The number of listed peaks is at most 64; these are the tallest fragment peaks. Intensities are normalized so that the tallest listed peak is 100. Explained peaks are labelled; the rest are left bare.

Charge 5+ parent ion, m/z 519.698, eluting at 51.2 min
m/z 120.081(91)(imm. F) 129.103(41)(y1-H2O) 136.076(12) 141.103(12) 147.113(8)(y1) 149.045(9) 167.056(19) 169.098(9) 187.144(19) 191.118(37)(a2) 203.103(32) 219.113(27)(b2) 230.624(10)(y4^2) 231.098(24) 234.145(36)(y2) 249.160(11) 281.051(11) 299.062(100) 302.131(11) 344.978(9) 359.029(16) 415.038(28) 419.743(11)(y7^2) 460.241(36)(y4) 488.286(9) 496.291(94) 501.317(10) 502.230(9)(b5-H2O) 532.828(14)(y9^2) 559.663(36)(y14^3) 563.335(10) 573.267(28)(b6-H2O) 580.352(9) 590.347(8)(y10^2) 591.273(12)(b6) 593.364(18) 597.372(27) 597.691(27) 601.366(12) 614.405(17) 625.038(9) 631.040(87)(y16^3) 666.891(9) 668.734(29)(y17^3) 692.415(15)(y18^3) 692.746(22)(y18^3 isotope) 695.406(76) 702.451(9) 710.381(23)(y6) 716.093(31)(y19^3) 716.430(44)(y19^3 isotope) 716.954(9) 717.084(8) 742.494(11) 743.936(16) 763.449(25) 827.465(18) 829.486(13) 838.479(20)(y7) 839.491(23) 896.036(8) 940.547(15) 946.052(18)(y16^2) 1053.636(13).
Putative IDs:
1. FATEAAITILRIDDLIKLHPESK	confident
Molecular formula: C118H196N30O35 | Explained intensity: 46% | Bonds covered: 13 of 22 | Taxon: Homo sapiens | Precursor neutral mass: 2593.454 Da | Residues whose order the peaks leave open: F1-A2, T3-E4, T8-I9, L10-D13, L18-H19, P20-E21

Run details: The sample originates from Homo sapiens. Protease: trypsin. The data were collected using HCD fragmentation.